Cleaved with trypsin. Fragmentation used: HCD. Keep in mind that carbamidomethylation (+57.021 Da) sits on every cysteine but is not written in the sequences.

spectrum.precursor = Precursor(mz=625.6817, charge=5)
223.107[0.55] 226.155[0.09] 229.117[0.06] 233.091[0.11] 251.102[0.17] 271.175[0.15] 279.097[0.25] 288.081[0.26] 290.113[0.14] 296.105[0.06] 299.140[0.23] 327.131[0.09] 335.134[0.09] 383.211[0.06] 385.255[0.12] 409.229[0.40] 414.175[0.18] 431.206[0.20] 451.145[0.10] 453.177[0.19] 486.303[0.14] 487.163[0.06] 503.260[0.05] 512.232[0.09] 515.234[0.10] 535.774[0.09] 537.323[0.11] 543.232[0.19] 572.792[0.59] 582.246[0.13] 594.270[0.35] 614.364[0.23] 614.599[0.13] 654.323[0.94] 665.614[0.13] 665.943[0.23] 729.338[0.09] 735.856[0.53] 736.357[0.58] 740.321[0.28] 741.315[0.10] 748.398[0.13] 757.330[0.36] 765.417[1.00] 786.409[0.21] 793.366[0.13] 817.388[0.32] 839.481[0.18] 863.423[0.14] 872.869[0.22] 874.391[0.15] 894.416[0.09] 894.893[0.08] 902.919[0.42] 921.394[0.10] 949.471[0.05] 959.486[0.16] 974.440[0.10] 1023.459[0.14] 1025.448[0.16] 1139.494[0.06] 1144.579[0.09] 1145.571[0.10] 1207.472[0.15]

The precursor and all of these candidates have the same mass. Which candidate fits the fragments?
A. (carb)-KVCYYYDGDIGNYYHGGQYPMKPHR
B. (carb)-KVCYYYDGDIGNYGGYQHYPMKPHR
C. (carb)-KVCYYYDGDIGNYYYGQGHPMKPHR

Candidate C.

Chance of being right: 0.99
Peak labels: internal KP (226.155), internal DI (229.117), internal YD-CO (251.102), b2 (271.175), internal YD (279.097), internal DGD (288.081), internal YY-CO (299.140), internal YY (327.131), internal GNY (335.134), y6++ (383.211), y3 (409.229), b3-NH3 (414.175), b3 (431.206), internal YDGD (451.145), internal CYY (487.163), y9-NH3++ (535.774), y4 (537.323), y10++ (572.792), b4 (594.270), y11++ (654.323), a5 (729.338), y12++ (735.856), y12++ isotope (736.357), y6-NH3 (748.398), b5 (757.330), y6 (765.417), y13++ (817.388), y15-NH3++ (894.416), y15++ (902.919), y8 (959.486), y10 (1144.579), b9 (1207.472)